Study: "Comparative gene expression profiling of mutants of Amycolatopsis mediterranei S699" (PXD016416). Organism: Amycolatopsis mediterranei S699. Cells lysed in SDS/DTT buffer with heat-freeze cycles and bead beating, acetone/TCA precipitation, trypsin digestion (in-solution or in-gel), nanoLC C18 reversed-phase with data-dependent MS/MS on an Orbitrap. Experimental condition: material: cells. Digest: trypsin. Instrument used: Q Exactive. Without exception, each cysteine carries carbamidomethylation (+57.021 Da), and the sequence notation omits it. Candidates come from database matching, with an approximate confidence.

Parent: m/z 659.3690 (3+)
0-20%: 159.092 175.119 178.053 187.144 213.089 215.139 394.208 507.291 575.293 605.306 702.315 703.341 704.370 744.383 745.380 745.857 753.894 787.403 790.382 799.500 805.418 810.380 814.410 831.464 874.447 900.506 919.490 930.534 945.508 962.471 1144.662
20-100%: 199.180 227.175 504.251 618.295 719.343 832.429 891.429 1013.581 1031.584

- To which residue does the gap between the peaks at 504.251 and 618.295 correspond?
  The spacing of 114.044 matches asparagine (N), whose residue mass is 114.043.

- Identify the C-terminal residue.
  Arginine (R)

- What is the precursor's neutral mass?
  (m/z − 1.00728) × 3 = 1975.085 Da.

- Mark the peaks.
  y1 +R	175.119
y5	504.251
y6 +N	618.295
y7 +T	719.343
y8 +L	832.429
y9 +L	945.508
b2 +LL	227.175
b8	831.464
b9 +V	930.534
b10 +T	1031.584
b11 +L	1144.662
y7-NH3	702.315
y8-H2O	814.410
y15-NH3++	753.894
b10-H2O	1013.581
b10-H2O++	507.291
a2	199.180
int. TL-CO	187.144
int. TL	215.139
int. PEHGLA	605.306

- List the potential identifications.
    LLPEHGLAVTLLTNGGNTR, 99%

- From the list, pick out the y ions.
  y1, y5, y6, y7, y8 and y9.

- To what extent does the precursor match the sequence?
  Computed m/z 659.3690, giving 0.0 ppm error.

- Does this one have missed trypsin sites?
  It has none.